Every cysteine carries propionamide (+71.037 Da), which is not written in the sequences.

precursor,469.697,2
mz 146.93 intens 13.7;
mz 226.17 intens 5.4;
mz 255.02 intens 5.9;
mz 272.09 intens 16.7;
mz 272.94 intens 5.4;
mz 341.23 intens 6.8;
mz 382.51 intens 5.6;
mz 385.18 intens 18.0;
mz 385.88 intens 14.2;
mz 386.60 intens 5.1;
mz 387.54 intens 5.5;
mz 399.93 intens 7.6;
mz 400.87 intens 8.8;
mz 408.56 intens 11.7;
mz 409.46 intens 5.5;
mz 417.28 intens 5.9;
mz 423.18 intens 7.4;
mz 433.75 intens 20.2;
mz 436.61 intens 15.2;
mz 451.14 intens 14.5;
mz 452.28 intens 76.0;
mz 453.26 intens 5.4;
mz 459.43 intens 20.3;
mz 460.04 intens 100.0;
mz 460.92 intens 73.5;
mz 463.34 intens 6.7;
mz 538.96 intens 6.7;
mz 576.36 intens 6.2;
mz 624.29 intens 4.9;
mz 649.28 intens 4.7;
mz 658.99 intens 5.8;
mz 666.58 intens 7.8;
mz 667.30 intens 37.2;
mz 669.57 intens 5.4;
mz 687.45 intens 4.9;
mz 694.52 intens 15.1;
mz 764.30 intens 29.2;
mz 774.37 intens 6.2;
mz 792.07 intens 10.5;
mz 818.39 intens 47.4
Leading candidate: CPSQCMK (prob. 95%)
Chemical formula: C36H63N11O12S3
Monoisotopic mass: 937.3820 Da
Intensity explained: 31%
Backbone bonds with an ion: 4 of 6
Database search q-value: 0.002
Observed mass: 937.379 Da
Ion assignments:
452.28  y3
667.30  y5
764.30  y6
272.09  b2
146.93  y1 or a1
792.07  b6
341.23  b3-H2O
774.37  b6-H2O
453.26  y3 isotope
649.28  y5-H2O

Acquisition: Sample from Desulfovibrio falkowii. Recorded for this sample: strain: G11 (DSM 7057); material: cells; medium: heterotrophic (acetate/H2/CO2/sulphate); time: late exponential phase. The enzyme used for digestion was trypsin. Which instrument and fragmentation? LTQ Orbitrap and CID. Fragment masses are of low resolution, good to about 0.5 m/z.